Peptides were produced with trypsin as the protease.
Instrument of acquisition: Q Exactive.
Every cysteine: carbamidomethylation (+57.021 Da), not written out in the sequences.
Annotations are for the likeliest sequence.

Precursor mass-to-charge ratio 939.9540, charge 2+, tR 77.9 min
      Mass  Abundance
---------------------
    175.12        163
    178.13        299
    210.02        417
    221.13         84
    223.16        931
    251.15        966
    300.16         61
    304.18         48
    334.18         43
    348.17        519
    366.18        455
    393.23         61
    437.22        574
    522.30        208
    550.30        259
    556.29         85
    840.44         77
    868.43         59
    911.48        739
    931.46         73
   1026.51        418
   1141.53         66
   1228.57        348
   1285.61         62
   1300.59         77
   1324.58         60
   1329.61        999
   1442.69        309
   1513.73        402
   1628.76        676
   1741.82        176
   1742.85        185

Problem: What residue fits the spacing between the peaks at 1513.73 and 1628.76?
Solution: The spacing of 115.03 matches aspartate (D), whose residue mass is 115.03.

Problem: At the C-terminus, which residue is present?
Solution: Arginine, R.

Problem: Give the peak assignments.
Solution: y1 (175.12), a2 (223.16), b2 (251.15), internal-LDA (300.16), y2-H2O (304.18), b3-H2O (348.17), b3 (366.18), y3 (393.23), b4 (437.22), a5 (522.30), b5 (550.30), y4 (556.29), y7 (840.44), y8 (911.48), y9 (1026.51), y10 (1141.53), y11 (1228.57), y12 (1329.61), y13 (1442.69), y14 (1513.73), y15 (1628.76), y16 (1741.82)

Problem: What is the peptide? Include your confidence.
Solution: HLDAITSDDAGNIYAFR (prob. 99%)

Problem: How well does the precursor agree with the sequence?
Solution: With a calculated m/z of 939.9527, the error comes to +1.4 ppm.

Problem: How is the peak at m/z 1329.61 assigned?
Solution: Ion: y12. m/z: 1329.61. Corresponds to the last 12 residues (TSDDAGNIYAFR), charge 1+.

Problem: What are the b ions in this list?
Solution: b2, b3, b4 and b5.

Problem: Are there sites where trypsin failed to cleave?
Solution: No.